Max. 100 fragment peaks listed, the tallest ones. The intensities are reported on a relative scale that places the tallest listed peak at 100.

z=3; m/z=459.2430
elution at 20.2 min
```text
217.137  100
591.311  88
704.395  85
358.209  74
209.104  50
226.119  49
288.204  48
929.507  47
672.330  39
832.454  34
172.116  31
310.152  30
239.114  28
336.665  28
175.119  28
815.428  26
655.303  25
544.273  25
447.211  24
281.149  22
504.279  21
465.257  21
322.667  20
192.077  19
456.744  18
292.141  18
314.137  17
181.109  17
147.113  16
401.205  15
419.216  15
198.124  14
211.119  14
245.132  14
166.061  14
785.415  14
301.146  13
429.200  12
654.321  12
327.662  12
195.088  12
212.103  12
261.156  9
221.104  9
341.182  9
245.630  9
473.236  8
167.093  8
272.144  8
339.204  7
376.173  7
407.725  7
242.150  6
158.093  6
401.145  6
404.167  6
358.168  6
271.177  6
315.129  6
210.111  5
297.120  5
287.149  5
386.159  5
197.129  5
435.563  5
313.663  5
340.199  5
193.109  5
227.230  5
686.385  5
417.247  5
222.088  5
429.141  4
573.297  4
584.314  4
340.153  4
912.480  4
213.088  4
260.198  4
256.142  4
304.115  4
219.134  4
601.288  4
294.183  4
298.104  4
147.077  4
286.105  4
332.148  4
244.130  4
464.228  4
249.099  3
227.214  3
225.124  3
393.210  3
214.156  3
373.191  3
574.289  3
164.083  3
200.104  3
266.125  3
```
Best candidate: AHTHPQISSEIR
Certainty: 99%
Mods: none | Elemental formula: C58H94N20O19 | Calculated monoisotopic mass: 1374.7004 Da | Error: +4.9 ppm | Cleavages seen: 11 of 11 | Protein match: Bystin (bysl, Q7T3F8) | Location: 390-401 | Taxon: Danio rerio
Interpreted peaks: y5 at 591.311; y6 at 704.395; b2 at 209.104; internal PQ at 226.119; y2 at 288.204; y8 at 929.507; y7 at 832.454; b3 at 310.152; internal HT at 239.114; b6²⁺ at 336.665; y1 at 175.119; y7-NH3 at 815.428; b6-NH3 at 655.303; b4 at 447.211; y4 at 504.279; y8²⁺ at 465.257; y8-NH3²⁺ at 456.744; b3-H2O at 292.141; a2 at 181.109; a4 at 419.216; internal PQ-CO at 198.124; internal HT-CO at 211.119; b4-H2O at 429.200; b6-H2O²⁺ at 327.662; internal HT-H2O at 221.104; internal PQI at 339.204; internal HTH at 376.173; y7-H2O²⁺ at 407.725; internal QI at 242.150; y1-NH3 at 158.093; y2-NH3 at 271.177; y11³⁺ at 435.563; y6-H2O at 686.385; y3 at 417.247; y5-H2O at 573.297; y10²⁺ at 584.314; y8-NH3 at 912.480; internal SSE at 304.115; internal SSE-H2O at 286.105; y4-NH3²⁺ at 244.130; internal THPQ at 464.228; b7²⁺ at 393.210; internal QI-CO at 214.156; y5-NH3 at 574.289
Probably co-isolated: MLQADPNK, 2+, precursor 458.73. Ions: y1 at 147.113; b2 at 245.132; y2 at 261.156; y3 at 358.209; b3 at 373.191; y4 at 473.236; y5 at 544.273; y6 at 672.330; y7 at 785.415

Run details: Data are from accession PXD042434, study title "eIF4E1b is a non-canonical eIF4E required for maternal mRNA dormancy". Source species: Danio rerio. Digestion was done with trypsin. Fragmentation was carried out by HCD.